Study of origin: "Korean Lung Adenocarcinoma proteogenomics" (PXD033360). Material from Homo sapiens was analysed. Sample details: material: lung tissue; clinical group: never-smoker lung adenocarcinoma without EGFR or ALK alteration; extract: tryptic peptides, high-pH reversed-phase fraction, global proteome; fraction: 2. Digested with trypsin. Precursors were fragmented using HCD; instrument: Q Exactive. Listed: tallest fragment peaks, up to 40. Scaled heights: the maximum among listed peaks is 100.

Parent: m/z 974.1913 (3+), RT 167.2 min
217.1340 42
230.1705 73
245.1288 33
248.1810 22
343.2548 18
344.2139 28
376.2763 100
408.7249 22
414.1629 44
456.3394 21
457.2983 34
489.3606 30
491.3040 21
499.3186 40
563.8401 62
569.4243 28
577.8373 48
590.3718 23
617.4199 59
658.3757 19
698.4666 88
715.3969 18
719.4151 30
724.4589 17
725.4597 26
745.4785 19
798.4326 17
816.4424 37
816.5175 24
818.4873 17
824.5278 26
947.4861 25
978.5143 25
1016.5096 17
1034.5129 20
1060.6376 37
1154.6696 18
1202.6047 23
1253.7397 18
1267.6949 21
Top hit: [TMT6plex]-LLLEPM[Oxidation]FEVPNSDIVC[Carbamidomethyl]VEVDK[TMT6plex] [almost certain, 99%]
Modifications: a TMT 6/10/11-plex tag on the N-terminus, oxidation on M6, carbamidomethylation on C16 and a TMT 6/10/11-plex tag on K21 | Calculated monoisotopic mass: 2919.5379 Da | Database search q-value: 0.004 | Organism: Homo sapiens | Order taken from the database: P5-V15
Fragment ions:
| m/z | ion |
|---|---|
| 230.1705 | whole tag |
| 343.2548 | b1 |
| 376.2763 | y1 |
| 414.1629 | int. PNSD |
| 456.3394 | b2 |
| 491.3040 | y2 |
| 569.4243 | b3 |
| 590.3718 | y3 |
| 698.4666 | b4 |
| 719.4151 | y4 |
| 818.4873 | y5 |
| 978.5143 | y6 |
| 1154.6696 | b8-64 |
| 1253.7397 | b9-64 |